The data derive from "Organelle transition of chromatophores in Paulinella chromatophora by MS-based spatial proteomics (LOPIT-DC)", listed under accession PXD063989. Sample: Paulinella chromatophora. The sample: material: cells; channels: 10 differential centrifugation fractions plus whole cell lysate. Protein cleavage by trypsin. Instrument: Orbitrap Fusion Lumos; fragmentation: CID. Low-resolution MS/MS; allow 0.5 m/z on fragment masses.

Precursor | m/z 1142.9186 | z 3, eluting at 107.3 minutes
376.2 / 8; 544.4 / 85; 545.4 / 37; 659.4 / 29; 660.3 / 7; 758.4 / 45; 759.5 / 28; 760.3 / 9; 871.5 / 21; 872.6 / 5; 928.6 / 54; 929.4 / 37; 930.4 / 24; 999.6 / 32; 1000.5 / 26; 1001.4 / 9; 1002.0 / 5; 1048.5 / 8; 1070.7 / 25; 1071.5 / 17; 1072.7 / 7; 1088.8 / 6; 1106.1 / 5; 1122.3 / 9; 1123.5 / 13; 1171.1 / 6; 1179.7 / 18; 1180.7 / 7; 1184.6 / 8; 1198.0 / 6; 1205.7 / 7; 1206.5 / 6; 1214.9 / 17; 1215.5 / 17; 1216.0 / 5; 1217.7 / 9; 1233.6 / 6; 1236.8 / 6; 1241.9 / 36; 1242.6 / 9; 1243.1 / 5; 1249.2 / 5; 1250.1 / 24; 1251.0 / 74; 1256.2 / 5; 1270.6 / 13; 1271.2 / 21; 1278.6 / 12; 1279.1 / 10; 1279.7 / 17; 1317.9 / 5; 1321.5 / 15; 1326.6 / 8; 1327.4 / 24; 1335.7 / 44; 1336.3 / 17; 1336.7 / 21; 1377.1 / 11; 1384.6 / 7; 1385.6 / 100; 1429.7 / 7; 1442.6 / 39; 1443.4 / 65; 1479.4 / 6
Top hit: NK[+229.1629]PFNEGYNAANGEYVDMLAAGIVDPAK[+229.1629]
Confidence in the match: good
Theoretical neutral mass: 3425.7331 Da
Precursor error: +0.2 ppm
Matched intensity: 46%
Cleavages seen: 9 of 27
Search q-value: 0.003
Protein: Chaperonin GroEL (groEL, B1X3Z7)
Precursor neutral mass: 3425.734 Da
Assignments:
- 544.4: y3
- 928.6: y7
- 758.4: y5
- 1442.6: b25^2+
- 929.4: y7 isotope
- 545.4: y3 isotope
- 999.6: y8
- 659.4: y4
- 759.5: y5 isotope
- 1000.5: y8 isotope
- 1070.7: y9
- 1250.1: b21^2+
- 871.5: y6
- 1179.7: b8
- 1071.5: y9 isotope
- 1214.9: b20^2+
- 1278.6: b22^2+
- 376.2: y1
- 1205.7: b20-H2O^2+
- 1384.6: b24^2+
- 1180.7: b8 isotope
- 660.3: y4 isotope
- 872.6: y6 isotope